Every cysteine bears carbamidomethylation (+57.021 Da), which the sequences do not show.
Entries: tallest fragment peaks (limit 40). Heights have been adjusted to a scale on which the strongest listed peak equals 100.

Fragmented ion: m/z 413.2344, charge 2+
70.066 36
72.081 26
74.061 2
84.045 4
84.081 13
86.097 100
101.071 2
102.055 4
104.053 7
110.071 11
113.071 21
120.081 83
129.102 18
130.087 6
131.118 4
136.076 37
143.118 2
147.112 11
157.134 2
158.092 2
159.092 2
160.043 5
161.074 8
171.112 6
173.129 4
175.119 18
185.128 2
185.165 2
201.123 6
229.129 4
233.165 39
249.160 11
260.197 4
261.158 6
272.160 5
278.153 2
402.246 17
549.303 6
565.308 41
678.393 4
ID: FLYGVAR (confidence 0.95)
Molecular formula: C40H60N10O9; Theoretical neutral mass: 824.4545 Da; Error: -0.3 ppm; Intensity explained: 66%; Observed mass: 824.454 Da; Stretches of unproven order: G4-A6
Peak annotations:
72.081	imm(V)
86.097	imm(L/I)
120.081	imm(F)
136.076	imm(Y)
143.118	internal-VA-CO
158.092	y1-NH3
171.112	internal-VA
175.119	y1
229.129	y2-NH3
233.165	a2
261.158	b2
402.246	y4
565.308	y5
678.393	y6

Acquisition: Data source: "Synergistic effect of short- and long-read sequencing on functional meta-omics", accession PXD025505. Sample details: organism: human gut metagenome; material: feces; clinical group: healthy; extract: protein fraction from sequential DNA/RNA/protein extraction, in-gel tryptic digest. The peptides result from digestion with trypsin. The instrument used was Q Exactive HF.